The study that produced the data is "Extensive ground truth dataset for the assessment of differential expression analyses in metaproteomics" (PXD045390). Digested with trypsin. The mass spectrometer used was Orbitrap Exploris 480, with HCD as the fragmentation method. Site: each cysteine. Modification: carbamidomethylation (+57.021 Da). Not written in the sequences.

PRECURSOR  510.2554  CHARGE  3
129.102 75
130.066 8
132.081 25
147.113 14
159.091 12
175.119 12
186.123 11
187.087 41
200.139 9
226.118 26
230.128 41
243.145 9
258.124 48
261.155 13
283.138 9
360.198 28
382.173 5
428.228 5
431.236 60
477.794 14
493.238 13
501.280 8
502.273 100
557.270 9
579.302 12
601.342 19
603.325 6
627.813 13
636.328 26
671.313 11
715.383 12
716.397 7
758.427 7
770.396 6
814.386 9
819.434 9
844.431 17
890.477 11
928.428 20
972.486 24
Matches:
1. AWNGKQENVAAGQR (confidence 90%)
PTMs: none; Elemental formula: C64H101N23O21; Calculated monoisotopic mass: 1527.7542 Da; Mass error: -6.4 ppm; Neutral mass: 1527.744 Da
Ions assigned: y5 (502.273) | y4 (431.236) | b2 (258.124) | a2 (230.128) | y3 (360.198) | y12^2 (636.328) | y9 (972.486) | b8 (928.428) | y6 (601.342) | y8 (844.431) | y12-NH3^2 (627.813) | immonium W (159.091) | y7 (715.383) | y11^2 (579.302) | y1 (175.119) | int GK (186.123) | b7 (814.386) | int NGKQ (428.228)